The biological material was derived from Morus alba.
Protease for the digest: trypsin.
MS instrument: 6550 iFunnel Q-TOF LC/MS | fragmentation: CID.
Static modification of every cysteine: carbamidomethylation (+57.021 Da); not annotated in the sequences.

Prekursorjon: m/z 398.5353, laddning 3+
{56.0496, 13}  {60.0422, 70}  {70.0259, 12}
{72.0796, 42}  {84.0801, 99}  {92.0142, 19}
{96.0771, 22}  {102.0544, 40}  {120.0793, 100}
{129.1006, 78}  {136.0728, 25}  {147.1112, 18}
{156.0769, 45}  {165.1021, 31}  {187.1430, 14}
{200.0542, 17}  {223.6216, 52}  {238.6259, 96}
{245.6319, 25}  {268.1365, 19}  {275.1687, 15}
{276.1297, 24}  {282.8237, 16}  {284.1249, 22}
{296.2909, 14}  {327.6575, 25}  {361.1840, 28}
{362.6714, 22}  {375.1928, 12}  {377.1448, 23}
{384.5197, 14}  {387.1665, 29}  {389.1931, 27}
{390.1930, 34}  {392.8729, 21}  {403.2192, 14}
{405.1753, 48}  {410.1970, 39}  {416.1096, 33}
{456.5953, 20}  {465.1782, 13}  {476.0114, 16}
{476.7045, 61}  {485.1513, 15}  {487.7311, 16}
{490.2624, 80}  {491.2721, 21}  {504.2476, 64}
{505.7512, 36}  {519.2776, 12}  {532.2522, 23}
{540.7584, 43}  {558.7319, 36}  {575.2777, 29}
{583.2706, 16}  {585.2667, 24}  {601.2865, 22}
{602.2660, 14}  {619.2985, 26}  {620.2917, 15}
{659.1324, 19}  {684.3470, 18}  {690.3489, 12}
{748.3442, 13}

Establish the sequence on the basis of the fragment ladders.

The precursor is at m/z 398.5353, its charge is 3+, and its neutral mass is 1192.584 Da.

y series, read from the C-terminus, starting from water plus a proton (19.018):
y1 147.1112: +128.0934 = K
y2 275.1687: +128.0575 = Q
y3 403.2192: +128.0505 = Q
y4 490.2624: +87.0432 = S
y5 619.2985: +129.0361 = E
y6 690.3489: +71.0504 = A
Mass difference, last y ion to MH+: 503.24 = an open gap

b series, N-terminal end first, starting from the mass of a proton (1.007):
b2 276.1297: +275.1224 = a gap that fits F + Q, or K + M(+15.99) (order open)
b3 405.1753: +129.0456 = E
b4 504.2476: +99.0723 = V
b5 575.2777: +71.0301 = A

From these steps alone: <275.1224>EVAESQQK.

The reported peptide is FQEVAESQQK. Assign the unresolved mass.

Gap 275.1224 -> FQ (275.127)
Its calculated mass is 1192.572 Da, and the precursor gives 1192.584.

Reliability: 90%
Fragment matches: Imm-F (120.08) | Imm-K-17 (84.08) | y4 (490.26) | y1-18 (129.10) | b4 (504.25) | b3 (405.18) | Imm-V (72.08) | Imm-E (102.05) | b5 (575.28) | b3-18 (387.17) | y5 (619.30) | y4^2+ (245.63) | b2 (276.13) | y5-18 (601.29) | y1 (147.11) | y2 (275.17) | y5-17 (602.27) | y3 (403.22) | y6 (690.35)